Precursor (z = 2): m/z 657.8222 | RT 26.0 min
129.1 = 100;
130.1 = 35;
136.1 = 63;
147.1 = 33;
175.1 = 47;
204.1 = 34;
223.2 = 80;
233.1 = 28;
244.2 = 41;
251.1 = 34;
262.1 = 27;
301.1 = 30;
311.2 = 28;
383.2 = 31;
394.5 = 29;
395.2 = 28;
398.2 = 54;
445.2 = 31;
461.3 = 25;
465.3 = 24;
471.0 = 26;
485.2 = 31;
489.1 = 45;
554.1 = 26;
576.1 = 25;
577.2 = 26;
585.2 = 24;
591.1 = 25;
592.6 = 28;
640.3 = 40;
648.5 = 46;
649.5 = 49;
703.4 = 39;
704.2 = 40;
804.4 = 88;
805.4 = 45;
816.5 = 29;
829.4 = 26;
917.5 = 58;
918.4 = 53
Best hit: SYM(ox)ITGANSGIGK - 0.99
Modifications: oxidation on M3; Elemental formula: C55H91N15O20S; Theoretical neutral mass: 1313.6286 Da; Mass error: +1.0 ppm; Bonds covered: 7 of 12; Measured neutral mass: 1313.630 Da
Peaks accounted for:
147.1,y1
204.1,y2
461.3,y5
703.4,y8
804.4,y9
917.5,y10
251.1,b2
398.2,b3
129.1,y1-H2O
233.1,b2-H2O
223.2,a2
648.5,precursor-H2O++
136.1,imm(Y)
805.4,y9 13C

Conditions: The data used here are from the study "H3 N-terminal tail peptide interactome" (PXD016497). Organism(s): Xenopus laevis. Recorded for this sample: material: egg extract; extract: biotinylated H3.3 N-terminal tail peptide pull-down, streptavidin beads. The peptides result from digestion with trypsin. Precursors were fragmented using HCD; instrument: Orbitrap Fusion. Fragment m/z values are accurate only to about 0.5.